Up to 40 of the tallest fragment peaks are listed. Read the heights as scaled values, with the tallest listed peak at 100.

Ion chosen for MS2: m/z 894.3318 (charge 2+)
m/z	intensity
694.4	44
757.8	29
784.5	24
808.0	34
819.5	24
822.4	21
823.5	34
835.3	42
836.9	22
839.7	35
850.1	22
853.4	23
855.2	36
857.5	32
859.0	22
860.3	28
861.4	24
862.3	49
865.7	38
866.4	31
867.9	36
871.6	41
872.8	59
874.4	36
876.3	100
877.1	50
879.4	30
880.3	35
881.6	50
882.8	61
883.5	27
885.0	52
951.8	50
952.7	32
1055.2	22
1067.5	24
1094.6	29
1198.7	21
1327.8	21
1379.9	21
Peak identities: 694.4 -> y6+ | 784.5 -> y13-H2O++ | 823.5 -> y7+ | 836.9 -> y14++ | 1067.5 -> y9+ | 1094.6 -> b9+ | 1198.7 -> y10+ | 1327.8 -> y11+
Ranking:
1. DSEEEMDEEGFDAER (99%)
PTMs: none
Monoisotopic mass: 1786.6476 Da
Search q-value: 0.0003
Neutral mass: 1786.649 Da
Stretches of unproven order: S2-E4, D7-E8, G10-R15

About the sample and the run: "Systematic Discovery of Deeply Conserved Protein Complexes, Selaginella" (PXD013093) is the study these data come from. Origin (species): Selaginella moellendorffii. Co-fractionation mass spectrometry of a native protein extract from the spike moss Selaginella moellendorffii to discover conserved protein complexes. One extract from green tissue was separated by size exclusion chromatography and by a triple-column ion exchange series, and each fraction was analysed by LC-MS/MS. Experimental condition: run type: fraction series; material: green tissue; extract: native protein extract, size exclusion chromatography; fraction: SEC fraction 06. Peptides were generated by digestion with trypsin. What were the spectra measured on? Orbitrap Fusion Lumos. MS2 resolution: low (0.5 m/z tolerance).